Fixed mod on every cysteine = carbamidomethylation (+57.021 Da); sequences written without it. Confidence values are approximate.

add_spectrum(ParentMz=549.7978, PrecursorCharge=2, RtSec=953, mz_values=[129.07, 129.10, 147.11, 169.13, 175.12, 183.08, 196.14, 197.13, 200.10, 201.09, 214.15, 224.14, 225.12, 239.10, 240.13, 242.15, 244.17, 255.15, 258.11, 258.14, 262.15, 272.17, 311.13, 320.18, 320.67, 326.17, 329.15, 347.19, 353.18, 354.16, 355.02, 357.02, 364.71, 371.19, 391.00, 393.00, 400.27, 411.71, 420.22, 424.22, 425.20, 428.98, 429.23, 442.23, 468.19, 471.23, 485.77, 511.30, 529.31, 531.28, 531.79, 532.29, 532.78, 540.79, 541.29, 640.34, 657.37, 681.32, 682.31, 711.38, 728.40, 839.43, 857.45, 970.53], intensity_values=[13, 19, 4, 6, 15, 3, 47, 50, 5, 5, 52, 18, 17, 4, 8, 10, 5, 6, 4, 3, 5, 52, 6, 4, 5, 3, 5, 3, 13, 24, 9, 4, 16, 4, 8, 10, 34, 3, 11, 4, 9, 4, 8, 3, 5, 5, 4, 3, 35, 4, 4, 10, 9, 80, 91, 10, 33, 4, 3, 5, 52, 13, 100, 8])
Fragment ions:
175.12 → y1
183.08 → int(EA-H2O)
200.10 → int(AQ)
201.09 → int(EA)
214.15 → a2
224.14 → b2-H2O
225.12 → b2-NH3
240.13 → int(EK-H2O)
242.15 → b2
255.15 → y2-NH3
258.11 → int(QE)
258.14 → int(EK)
272.17 → y2
311.13 → int(EAQ-H2O)
320.18 → y5-H2O 2+
320.67 → y5-NH3 2+
329.15 → int(EAQ)
353.18 → b3-H2O
354.16 → b3-NH3
364.71 → y6 2+
371.19 → b3
400.27 → y3
420.22 → y7-H2O 2+
424.22 → b4-H2O
425.20 → b4-NH3
429.23 → y7 2+
442.23 → b4
485.77 → y8 2+
511.30 → y4-H2O
529.31 → y4
540.79 → prec-H2O 2+
541.29 → prec-H2O 2+ M+1
640.34 → y5-NH3
657.37 → y5
681.32 → b6-H2O
711.38 → y6-NH3
728.40 → y6
839.43 → y7-H2O
857.45 → y7
970.53 → y8
Sequence: QIEAQEKPR (99%)
Chemical formula: C46H79N15O16; Calculated monoisotopic mass: 1097.5829 Da; Mass error: -1.7 ppm; Backbone bonds with an ion: 8 of 8; Protein: Spectrin beta chain, non-erythrocytic 1 (SPTBN1, Q01082); Position in protein: 1933-1941

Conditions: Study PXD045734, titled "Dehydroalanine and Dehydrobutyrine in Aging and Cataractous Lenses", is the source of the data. This sample is of Homo sapiens origin. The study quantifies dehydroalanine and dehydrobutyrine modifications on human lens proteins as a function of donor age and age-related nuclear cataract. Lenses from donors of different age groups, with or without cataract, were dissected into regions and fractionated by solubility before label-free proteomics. Cleavage enzyme: trypsin. Precursors were fragmented using HCD; instrument: Q Exactive.